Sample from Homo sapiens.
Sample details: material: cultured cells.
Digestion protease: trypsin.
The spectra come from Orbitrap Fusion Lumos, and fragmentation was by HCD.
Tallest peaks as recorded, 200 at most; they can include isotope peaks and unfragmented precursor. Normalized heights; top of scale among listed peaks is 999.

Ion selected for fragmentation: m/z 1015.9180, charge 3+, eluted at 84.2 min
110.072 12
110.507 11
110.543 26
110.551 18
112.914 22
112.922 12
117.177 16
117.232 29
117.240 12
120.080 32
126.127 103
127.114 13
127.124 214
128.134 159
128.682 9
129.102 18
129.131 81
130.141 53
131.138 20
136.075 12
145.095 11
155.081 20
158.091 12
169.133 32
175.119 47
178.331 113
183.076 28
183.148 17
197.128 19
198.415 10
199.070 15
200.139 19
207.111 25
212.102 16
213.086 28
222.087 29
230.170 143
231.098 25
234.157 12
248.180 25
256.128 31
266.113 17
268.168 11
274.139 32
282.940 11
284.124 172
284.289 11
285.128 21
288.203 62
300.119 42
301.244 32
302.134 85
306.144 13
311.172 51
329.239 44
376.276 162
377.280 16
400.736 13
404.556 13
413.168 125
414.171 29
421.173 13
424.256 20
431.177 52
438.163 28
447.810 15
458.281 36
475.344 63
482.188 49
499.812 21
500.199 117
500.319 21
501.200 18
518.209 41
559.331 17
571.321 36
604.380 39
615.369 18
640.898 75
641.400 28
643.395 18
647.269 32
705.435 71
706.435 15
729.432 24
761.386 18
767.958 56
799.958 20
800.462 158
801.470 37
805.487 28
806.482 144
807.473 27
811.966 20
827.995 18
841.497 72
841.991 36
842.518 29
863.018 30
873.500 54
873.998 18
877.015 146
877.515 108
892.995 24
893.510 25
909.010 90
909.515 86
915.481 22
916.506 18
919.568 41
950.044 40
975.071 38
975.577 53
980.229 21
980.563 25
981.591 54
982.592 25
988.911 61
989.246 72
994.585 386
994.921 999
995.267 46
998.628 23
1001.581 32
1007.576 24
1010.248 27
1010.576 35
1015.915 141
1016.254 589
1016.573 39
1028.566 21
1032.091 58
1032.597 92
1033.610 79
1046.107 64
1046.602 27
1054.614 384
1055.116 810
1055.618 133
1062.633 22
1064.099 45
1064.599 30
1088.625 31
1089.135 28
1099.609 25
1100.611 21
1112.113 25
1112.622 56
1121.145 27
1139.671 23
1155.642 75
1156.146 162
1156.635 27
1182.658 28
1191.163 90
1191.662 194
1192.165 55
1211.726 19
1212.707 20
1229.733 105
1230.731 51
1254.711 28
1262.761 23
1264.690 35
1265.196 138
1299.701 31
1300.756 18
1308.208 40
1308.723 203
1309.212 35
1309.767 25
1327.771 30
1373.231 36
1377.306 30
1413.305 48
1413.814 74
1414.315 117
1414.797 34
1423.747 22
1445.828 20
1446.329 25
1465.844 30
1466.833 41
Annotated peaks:
120.080 imm(F)
126.127 reporter ion
127.124 reporter ion
128.134 reporter ion
129.131 reporter ion
130.141 reporter ion
131.138 reporter ion
230.170 intact tag
301.244 a1
329.239 b1
376.276 y1
377.280 y1 13C
458.281 b2
475.344 y2
499.812 b7 2+
559.331 b3
604.380 y3
615.369 y9 2+
705.435 y4
706.435 y4 13C
729.432 b5
799.958 b13 2+
806.482 y5
842.518 b6
873.500 b14 2+
873.998 b14 2+ 13C
909.010 b15 2+
909.515 b15 2+ 13C
919.568 y6
981.591 b7-NH3
982.592 b7-NH3 13C
994.585 parent-CH4SO 3+
994.921 parent-CH4SO 3+ 13C
998.628 b7
1010.248 parent-NH3 3+
1010.576 parent-NH3 3+ 13C
1015.915 parent 3+
1064.099 b18 2+
1064.599 b18 2+ 13C
1112.113 b19-NH3 2+
1112.622 b19-NH3 2+ 13C
1211.726 y9-H2O
1212.707 y9-NH3
1229.733 y9
1230.731 y9 13C
1300.756 y10
Ranked matches: {"(tmt)-VETGILRPGM(ox)VVTFAPVNITTEVK(tmt)": 0.90}
Modified residues: a TMT 6/10/11-plex tag on the N-terminus, oxidation on M10 and a TMT 6/10/11-plex tag on K24
Calculated monoisotopic mass: 3044.7350 Da
Intensity explained: 34%
Organism: Homo sapiens
Neutral mass: 3044.732 Da
Order not fixed by the main ion series: G4-I5, P8-T13, P16-N18